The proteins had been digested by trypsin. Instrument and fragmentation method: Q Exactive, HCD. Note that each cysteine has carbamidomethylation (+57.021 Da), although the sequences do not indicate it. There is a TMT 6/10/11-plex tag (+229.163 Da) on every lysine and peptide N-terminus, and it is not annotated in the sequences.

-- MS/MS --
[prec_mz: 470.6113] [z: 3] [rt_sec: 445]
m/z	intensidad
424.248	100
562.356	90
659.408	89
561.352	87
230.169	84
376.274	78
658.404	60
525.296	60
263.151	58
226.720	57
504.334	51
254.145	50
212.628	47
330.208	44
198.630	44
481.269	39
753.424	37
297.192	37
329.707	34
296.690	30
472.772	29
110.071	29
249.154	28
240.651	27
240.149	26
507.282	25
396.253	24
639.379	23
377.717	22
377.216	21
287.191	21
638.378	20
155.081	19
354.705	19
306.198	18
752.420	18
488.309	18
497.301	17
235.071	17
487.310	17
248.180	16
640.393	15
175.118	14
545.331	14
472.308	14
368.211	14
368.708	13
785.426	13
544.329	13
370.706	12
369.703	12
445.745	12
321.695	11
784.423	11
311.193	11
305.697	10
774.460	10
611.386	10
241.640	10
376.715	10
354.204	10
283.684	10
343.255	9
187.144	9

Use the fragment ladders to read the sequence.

The precursor sits at m/z 470.6113 with charge 3+, so the neutral mass is 1408.812 Da.

Take water plus a proton (19.018) as the start and read the y series from the C-terminus:
y1 376.274: +357.256 = K(+229.16)
y2 504.334: +128.060 = Q
y3 561.352: +57.018 = G
y4 658.404: +97.052 = P
From the final y ion to the full peptide (MH+): 751.42 = a stretch that the mass alone does not identify

b series read N-terminus first; origin at a proton (1.007):
b1 287.191: +286.184 = G with the terminal +229.16
b2 424.248: +137.057 = H
b3 525.296: +101.048 = T
b4 638.378: +113.082 = L/I
b5 752.420: +114.042 = N

GHTLNPGQK, calculated mass 1408.819 Da, is the peptide that was matched. Note that the steps do not separate L from I.

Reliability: 99%
Assignments:
y1 +K 376.274
y2 +Q 504.334
y3 +G 561.352
y4 +P 658.404
y4(2+) 329.707
b1 +G 287.191
b2 +H 424.248
b2(2+) 212.628
b3 +T 525.296
b3(2+) 263.151
b4 +L 638.378
b5 +N 752.420
b5(2+) 376.715
y2-NH3 487.310
y3-NH3 544.329
y4-H2O 640.393
b3-H2O 507.282
b3-H2O(2+) 254.145
a2 396.253
a3 497.301
PG internal 155.081
imm. H 110.071
cleaved tag 230.169